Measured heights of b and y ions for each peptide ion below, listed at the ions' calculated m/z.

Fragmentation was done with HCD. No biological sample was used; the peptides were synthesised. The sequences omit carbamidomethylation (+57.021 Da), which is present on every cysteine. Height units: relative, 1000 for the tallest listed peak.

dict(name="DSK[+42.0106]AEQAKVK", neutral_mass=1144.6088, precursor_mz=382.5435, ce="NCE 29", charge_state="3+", mz=[147.113, 203.066, 246.181, 287.190, 351.711, 373.172, 374.276, 387.229, 445.313, 472.282, 515.798, 573.372, 702.414, 773.452], rel_int=[1000, 150, 540, 110, 180, 160, 130, 910, 790, 590, 120, 740, 420, 440], label=["y1", "b2", "y2", "y5^2+", "y6^2+", "b3", "y3", "y7^2+", "y4", "y8^2+", "y9^2+", "y5", "y6", "y7"])

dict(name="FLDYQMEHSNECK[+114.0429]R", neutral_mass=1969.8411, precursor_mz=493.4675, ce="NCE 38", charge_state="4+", mz=[175.119, 261.160, 376.187, 417.257, 522.736, 577.287, 587.257, 652.777, 706.330, 716.806, 798.349, 820.373, 855.852, 907.405, 1044.464, 1173.507, 1304.547], rel_int=[410, 290, 250, 200, 510, 350, 90, 240, 310, 70, 100, 400, 70, 1000, 310, 170, 90], label=["y1", "b2", "b3", "y2", "y7^2+", "y3", "y8^2+", "y9^2+", "y4", "y10^2+", "b6", "y5", "y12^2+", "y6", "y7", "y8", "y9"])

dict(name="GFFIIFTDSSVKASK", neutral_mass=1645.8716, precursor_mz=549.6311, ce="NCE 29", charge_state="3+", mz=[147.113, 205.097, 234.145, 305.182, 352.166, 353.708, 411.222, 433.277, 461.746, 465.250, 532.345, 535.280, 578.334, 591.822, 619.377, 648.364, 706.409, 721.898, 821.436, 922.484, 1069.552, 1182.636], rel_int=[50, 290, 50, 70, 510, 40, 50, 70, 220, 120, 40, 780, 20, 1000, 60, 360, 160, 350, 220, 440, 320, 80], label=["y1", "b2", "y2", "y3", "b3", "y7^2+", "y8^2+", "y4", "y9^2+", "b4", "y5", "y10^2+", "b5", "y11^2+", "y6", "y12^2+", "y7", "y13^2+", "y8", "y9", "y10", "y11"])

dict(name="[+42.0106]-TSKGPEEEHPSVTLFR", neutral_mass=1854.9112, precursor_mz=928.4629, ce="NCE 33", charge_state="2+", mz=[175.119, 322.187, 359.193, 416.214, 435.271, 478.769, 513.267, 536.319, 607.812, 635.388, 642.309, 720.859, 722.420, 749.370, 771.352, 813.418, 819.472, 856.934, 956.531, 1037.453, 1085.574, 1214.616, 1320.607, 1343.659, 1440.712, 1497.733], rel_int=[200, 70, 30, 150, 70, 30, 10, 150, 10, 40, 30, 130, 70, 290, 20, 140, 1000, 110, 400, 180, 180, 120, 10, 30, 240, 290], label=["y1", "y2", "b3", "b4", "y3", "y8^2+", "b5", "y4", "y10^2+", "y5", "b6", "y12^2+", "y6", "y13^2+", "b7", "y14^2+", "y7", "y15^2+", "y8", "b9", "y9", "y10", "b12", "y11", "y12", "y13"])

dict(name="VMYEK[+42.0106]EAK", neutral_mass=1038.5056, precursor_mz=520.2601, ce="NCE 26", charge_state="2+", mz=[147.113, 218.150, 231.116, 347.193, 394.180, 405.206, 470.726, 517.298, 646.341, 809.404, 940.444], rel_int=[20, 30, 210, 20, 10, 110, 70, 90, 140, 1000, 210], label=["y1", "y2", "b2", "y3", "b3", "y6^2+", "y7^2+", "y4", "y5", "y6", "y7"])

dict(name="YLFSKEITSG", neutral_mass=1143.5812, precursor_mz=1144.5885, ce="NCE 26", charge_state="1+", mz=[277.155, 424.223, 511.255, 634.341, 639.350, 721.373, 768.393, 868.441, 881.477, 982.524, 1069.556], rel_int=[150, 120, 140, 150, 240, 120, 790, 150, 1000, 430, 270], label=["b2", "b3", "b4", "y6", "b5", "y7", "b6", "y8", "b7", "b8", "b9"])

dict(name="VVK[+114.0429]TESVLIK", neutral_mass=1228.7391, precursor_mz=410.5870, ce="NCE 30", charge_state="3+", mz=[147.113, 187.144, 199.144, 260.197, 373.281, 472.349, 516.308, 559.381, 565.843, 688.424, 789.472], rel_int=[1000, 80, 430, 570, 630, 200, 230, 580, 140, 320, 570], label=["y1", "y3^2+", "b2", "y2", "y3", "y4", "y8^2+", "y5", "y9^2+", "y6", "y7"])

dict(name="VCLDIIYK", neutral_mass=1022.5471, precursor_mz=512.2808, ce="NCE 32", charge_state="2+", mz=[147.113, 260.106, 310.176, 373.190, 423.260, 462.747, 488.217, 536.344, 601.301, 651.371, 764.455, 924.486], rel_int=[270, 530, 680, 20, 280, 210, 70, 210, 40, 410, 1000, 930], label=["y1", "b2", "y2", "b3", "y3", "y7^2+", "b4", "y4", "b5", "y5", "y6", "y7"])